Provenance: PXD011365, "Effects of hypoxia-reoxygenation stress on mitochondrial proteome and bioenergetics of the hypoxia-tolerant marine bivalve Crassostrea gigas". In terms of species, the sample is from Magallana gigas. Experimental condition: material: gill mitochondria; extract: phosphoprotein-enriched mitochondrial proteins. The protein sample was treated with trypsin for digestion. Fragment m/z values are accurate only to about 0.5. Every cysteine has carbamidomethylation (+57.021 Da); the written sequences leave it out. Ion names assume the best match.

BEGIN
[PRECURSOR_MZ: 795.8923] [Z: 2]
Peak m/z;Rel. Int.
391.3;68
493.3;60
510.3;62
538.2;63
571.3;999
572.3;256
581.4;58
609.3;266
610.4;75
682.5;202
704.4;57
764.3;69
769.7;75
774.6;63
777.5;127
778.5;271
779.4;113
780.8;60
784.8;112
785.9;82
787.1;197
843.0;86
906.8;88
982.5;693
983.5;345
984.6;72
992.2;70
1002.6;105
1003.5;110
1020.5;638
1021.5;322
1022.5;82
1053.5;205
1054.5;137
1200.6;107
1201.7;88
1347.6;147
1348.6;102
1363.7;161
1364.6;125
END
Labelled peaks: y5 at 571.3, y9 at 982.5, b9 at 1020.5, y9 isotope at 983.5, b9 isotope at 1021.5, b5 at 609.3, y5 isotope at 572.3, y10 at 1053.5, y12(2+) at 682.5, precursor-H2O(2+) at 787.1, y12 at 1363.7, b12 at 1347.6, y10 isotope at 1054.5, y12 isotope at 1364.6, b9-NH3 at 1003.5, y11 at 1200.6, b9-H2O at 1002.6, b12 isotope at 1348.6, y11 isotope at 1201.7, b5 isotope at 610.4, b3 at 391.3, b4 at 538.2, a4 at 510.3, a5 at 581.4
Possible identities: {"VQYFAPQSVPDDPK": 0.90}
Mods: none
Elemental formula: C73H107N17O23
Bond coverage: 6 of 13
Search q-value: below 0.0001
Measured neutral mass: 1589.770 Da